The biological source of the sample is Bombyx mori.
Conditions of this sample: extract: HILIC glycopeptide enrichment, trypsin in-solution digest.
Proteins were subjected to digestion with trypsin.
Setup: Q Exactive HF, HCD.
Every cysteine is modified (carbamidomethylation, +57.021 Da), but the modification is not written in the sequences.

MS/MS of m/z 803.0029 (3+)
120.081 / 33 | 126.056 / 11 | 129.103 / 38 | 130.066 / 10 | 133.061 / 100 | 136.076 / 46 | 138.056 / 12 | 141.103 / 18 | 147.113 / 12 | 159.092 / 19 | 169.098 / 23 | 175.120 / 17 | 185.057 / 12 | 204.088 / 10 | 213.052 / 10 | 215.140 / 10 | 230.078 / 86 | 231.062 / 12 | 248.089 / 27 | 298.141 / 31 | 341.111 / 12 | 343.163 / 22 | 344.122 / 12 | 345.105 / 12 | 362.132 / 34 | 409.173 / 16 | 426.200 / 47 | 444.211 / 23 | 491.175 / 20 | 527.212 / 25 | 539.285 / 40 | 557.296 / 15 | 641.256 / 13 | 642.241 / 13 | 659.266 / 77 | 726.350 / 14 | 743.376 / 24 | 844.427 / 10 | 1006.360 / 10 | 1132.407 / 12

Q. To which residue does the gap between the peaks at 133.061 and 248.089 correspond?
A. Difference 115.028, in line with aspartate (D) (residue mass 115.027).

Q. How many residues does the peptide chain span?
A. 23 residues long.

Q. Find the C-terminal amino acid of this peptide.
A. Asparagine, N.

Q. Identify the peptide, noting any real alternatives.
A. DNLTLWTSDTQGDGDEPAEGGDN - near certain, 99%

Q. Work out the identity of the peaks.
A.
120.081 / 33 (?) | 126.056 / 11 (?) | 129.103 / 38 (?) | 130.066 / 10 (?) | 133.061 / 100 (y1) | 136.076 / 46 (?) | 138.056 / 12 (?) | 141.103 / 18 (internal-PA-CO) | 147.113 / 12 (?) | 159.092 / 19 (immonium W) | 169.098 / 23 (internal-PA) | 175.120 / 17 (?) | 185.057 / 12 (?) | 204.088 / 10 (?) | 213.052 / 10 (b2-NH3) | 215.140 / 10 (internal-LT) | 230.078 / 86 (b2) | 231.062 / 12 (y2-NH3) | 248.089 / 27 (y2) | 298.141 / 31 (internal-EPA) | 341.111 / 12 (?) | 343.163 / 22 (b3) | 344.122 / 12 (y4-H2O) | 345.105 / 12 (y4-NH3) | 362.132 / 34 (y4) | 409.173 / 16 (?) | 426.200 / 47 (b4-H2O) | 444.211 / 23 (b4) | 491.175 / 20 (y5) | 527.212 / 25 (internal-PAEGGD) | 539.285 / 40 (b5-H2O) | 557.296 / 15 (b5) | 641.256 / 13 (y7-H2O) | 642.241 / 13 (y7-NH3) | 659.266 / 77 (y7) | 726.350 / 14 (b6-NH3) | 743.376 / 24 (b6) | 844.427 / 10 (b7) | 1006.360 / 10 (?) | 1132.407 / 12 (y12)

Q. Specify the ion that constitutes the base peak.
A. The identity of the m/z 133.061 peak is y1: the last residue (N), charge 1+.

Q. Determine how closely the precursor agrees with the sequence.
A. Using the theoretical m/z of 802.9983, one obtains an error of +5.7 ppm.

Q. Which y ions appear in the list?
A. y1, y2, y4, y5, y7 and y12.